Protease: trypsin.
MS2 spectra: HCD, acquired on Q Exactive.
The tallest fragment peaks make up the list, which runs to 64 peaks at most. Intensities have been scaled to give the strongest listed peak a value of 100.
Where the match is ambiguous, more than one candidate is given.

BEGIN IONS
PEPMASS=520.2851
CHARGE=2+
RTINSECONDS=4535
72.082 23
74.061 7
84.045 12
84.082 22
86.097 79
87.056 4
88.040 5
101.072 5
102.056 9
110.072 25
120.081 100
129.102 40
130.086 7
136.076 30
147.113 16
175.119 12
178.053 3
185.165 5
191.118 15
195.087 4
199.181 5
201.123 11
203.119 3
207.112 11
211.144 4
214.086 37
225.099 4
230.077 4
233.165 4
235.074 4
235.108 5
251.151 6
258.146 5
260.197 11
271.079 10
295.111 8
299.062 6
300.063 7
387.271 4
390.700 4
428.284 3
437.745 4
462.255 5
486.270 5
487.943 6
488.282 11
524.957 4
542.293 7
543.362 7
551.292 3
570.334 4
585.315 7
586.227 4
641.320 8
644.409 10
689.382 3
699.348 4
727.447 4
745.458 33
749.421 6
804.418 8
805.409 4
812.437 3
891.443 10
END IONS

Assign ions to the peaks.
y1 = 175.119, y3 = 387.271, y5 = 543.362, y6 = 644.409, y7 = 745.458, b2 = 295.111, y7-18 = 727.447, y8-18^2 = 437.745, parent-64^2 = 488.282, internal-TGV = 258.146, V immonium = 72.082, T immonium = 74.061, L/I immonium = 86.097, F immonium = 120.081

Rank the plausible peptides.
FM[Oxidation]TTGVLVR [98%]

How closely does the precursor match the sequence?
m/z calculated: 520.2839. Resulting error: +2.3 ppm.

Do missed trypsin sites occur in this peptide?
Missed cleavages: none.

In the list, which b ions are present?
b2.

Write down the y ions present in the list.
y1, y3, y5, y6 and y7.